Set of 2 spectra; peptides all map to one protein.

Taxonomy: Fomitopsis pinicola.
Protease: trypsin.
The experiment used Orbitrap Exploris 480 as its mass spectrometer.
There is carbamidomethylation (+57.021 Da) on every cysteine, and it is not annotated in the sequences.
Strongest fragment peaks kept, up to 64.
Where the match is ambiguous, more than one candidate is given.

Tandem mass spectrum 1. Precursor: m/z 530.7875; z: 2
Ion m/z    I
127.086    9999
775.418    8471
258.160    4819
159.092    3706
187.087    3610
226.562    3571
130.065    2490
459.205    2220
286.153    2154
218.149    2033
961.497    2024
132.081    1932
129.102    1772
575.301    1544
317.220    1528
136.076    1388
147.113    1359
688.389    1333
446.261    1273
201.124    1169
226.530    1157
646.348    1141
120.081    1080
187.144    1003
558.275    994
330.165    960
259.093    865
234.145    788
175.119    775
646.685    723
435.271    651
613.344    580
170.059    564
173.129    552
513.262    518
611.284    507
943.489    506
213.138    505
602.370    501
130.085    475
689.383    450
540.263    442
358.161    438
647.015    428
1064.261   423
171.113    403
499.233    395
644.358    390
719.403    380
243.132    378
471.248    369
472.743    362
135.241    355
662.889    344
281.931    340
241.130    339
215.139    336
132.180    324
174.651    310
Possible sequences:
#1 VWSLEEVAK | high
Matched peaks: 147.113 is y1 +K, 218.149 is y2 +A, 317.220 is y3 +V, 446.261 is y4 +E, 575.301 is y5 +E, 688.389 is y6 +L, 775.418 is y7 +S, 961.497 is y8 +W, 286.153 is b2 +VW, 129.102 is y1-H2O, 130.085 is y1-NH3, 201.124 is y2-NH3, 558.275 is y5-NH3, 943.489 is y8-H2O, 472.743 is y8-NH3^2+, 258.160 is a2, 171.113 is internal VA, 215.139 is internal LE-CO, 243.132 is internal LE, 259.093 is internal EE, 330.165 is internal SLE, 358.161 is internal EEV, 459.205 is internal SLEE, 471.248 is internal LEEV, 159.092 is Imm-W

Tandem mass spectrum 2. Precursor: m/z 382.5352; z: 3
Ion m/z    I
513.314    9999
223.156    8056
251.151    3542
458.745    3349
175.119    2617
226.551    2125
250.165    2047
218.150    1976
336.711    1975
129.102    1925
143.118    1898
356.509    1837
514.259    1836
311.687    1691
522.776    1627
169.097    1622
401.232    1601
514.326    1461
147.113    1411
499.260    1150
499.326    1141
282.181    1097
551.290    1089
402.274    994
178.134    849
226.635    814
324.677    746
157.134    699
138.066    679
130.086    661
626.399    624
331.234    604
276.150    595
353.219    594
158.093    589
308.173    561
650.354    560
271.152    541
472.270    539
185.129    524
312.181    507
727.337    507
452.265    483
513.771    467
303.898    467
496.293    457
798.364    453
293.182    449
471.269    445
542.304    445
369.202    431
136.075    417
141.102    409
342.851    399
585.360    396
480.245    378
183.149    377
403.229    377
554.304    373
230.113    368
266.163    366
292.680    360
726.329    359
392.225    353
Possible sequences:
#1 TQDEIRVER | high
Matched peaks: 175.119 is y1 +R, 403.229 is y3 +VE, 336.711 is y5^2+ +IR, 401.232 is y6^2+ +E, 458.745 is y7^2+ +D, 522.776 is y8^2+ +Q, 230.113 is b2 +TQ, 158.093 is y1-NH3, 542.304 is y4-NH3, 392.225 is y6-H2O^2+, 513.771 is y8-H2O^2+, 514.259 is y8-NH3^2+

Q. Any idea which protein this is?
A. L-lactate dehydrogenase (cytochrome) (FOMPIDRAFT_1058029, S8FSM8, Fomitopsis schrenkii).

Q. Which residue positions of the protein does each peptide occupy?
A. VWSLEEVAK (4-12), TQDEIRVER (96-104).

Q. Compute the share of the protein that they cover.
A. Covered residues: 18/504 (4%).